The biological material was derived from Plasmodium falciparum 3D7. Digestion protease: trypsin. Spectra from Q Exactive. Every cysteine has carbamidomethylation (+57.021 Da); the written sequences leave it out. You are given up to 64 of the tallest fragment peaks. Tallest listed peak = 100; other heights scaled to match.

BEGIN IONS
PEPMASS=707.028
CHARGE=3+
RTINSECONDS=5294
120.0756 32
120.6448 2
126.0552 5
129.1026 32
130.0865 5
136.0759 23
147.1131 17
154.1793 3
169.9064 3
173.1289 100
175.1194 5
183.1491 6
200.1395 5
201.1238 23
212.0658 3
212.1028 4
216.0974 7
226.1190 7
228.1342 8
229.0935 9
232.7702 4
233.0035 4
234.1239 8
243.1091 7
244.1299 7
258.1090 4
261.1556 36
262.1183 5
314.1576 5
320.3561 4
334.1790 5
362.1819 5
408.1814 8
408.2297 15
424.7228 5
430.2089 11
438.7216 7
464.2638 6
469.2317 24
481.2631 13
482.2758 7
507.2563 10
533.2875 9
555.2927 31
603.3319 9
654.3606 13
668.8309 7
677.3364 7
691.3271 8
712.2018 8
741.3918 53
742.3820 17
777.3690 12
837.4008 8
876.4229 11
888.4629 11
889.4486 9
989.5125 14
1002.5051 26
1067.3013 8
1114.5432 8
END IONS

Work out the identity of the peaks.
m/z 173.13: a2
m/z 741.39: y6
m/z 261.16: y2
m/z 129.10: y1-H2O
m/z 555.29: y4
m/z 1002.51: y8
m/z 201.12: b2
m/z 147.11: y1
m/z 989.51: b9
m/z 654.36: y5
m/z 777.37: b7
m/z 888.46: y7
m/z 430.21: b8-NH3²⁺
m/z 229.09: int NN
m/z 228.13: int LN
m/z 234.12: int NF-CO
m/z 243.11: int QN
m/z 438.72: b8²⁺
m/z 244.13: y2-NH3
m/z 464.26: int HNVL
m/z 262.12: int NF
m/z 200.14: int LN-CO
m/z 334.18: int FSV
m/z 130.09: y1-NH3
m/z 212.10: int NP

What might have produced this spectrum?
SLNNPHNVLQNFSVFFNK
Chance of being right: 99%

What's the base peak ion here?
The ion a2 gives the peak at m/z 173.1289; it corresponds to the first 2 residues (SL), charge 1+, minus CO.

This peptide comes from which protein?
Merozoite surface protein 1 (MSP1, Q8I0U8), residues 1098 to 1115.

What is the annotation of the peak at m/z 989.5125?
m/z 989.5125 = b9; the first 9 residues (SLNNPHNVL), charge 1+.

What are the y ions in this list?
y1, y2, y4, y5, y6, y7 and y8.